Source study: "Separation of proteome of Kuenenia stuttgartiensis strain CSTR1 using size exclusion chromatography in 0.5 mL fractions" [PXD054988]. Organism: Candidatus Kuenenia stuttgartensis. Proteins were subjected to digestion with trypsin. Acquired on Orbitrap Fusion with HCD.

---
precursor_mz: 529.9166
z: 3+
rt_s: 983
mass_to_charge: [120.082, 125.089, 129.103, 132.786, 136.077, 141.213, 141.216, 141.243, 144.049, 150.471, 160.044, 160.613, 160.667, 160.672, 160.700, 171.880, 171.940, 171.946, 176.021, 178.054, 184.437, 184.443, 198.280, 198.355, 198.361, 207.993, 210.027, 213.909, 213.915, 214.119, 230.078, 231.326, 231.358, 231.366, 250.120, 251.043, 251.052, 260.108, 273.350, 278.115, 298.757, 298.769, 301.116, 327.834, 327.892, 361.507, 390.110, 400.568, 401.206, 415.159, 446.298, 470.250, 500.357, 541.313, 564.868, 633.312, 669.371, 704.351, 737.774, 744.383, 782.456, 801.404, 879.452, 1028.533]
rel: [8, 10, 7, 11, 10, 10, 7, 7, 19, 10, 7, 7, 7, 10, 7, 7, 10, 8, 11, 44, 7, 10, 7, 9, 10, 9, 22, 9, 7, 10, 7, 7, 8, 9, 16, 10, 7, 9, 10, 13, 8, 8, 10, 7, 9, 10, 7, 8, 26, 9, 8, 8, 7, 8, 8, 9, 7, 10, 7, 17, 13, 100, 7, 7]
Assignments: Imm-Y = 136.077; b2 = 260.108; internal NDA = 301.116; internal C(+57.02)ND = 390.110; y6++ = 401.206; internal NDAN = 415.159; y3 = 470.250; y4 = 633.312; y5 = 704.351; y6 = 801.404; y8 = 1028.533
Plausible peptides:
1. VC(+57.02)NDANIPAYH(+57.02)TR, 70%